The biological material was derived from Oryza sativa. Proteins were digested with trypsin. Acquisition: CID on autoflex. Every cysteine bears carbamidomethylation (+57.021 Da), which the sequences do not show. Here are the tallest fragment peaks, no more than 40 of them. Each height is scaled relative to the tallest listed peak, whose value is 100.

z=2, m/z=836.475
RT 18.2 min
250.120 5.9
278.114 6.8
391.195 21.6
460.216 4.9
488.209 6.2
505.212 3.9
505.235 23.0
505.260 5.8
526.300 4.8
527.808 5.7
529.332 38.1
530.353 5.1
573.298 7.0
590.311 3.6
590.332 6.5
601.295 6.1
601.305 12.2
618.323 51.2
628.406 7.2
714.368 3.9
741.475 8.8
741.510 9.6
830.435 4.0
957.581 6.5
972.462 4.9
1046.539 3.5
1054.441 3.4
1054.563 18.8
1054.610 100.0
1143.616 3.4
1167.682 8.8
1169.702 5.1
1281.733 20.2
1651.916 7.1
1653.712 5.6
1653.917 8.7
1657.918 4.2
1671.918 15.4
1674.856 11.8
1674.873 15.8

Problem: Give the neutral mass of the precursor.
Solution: Neutral mass: 1670.935 Da; formula: (m/z − 1.00728) × 2.

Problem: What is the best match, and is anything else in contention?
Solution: NYLNLPSEIVPATLK (secure, 99%)

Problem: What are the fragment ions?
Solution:
529.332 y5
628.406 y6 +V
741.475 y7 +I
1054.610 y10 +PSE
527.808 y10^2
1167.682 y11 +L
1281.733 y12 +N
278.114 b2 +NY
391.195 b3 +L
505.235 b4 +N
618.323 b5 +L
1143.616 b10
488.209 b4-17
601.295 b5-17
250.120 a2
1671.918 precursor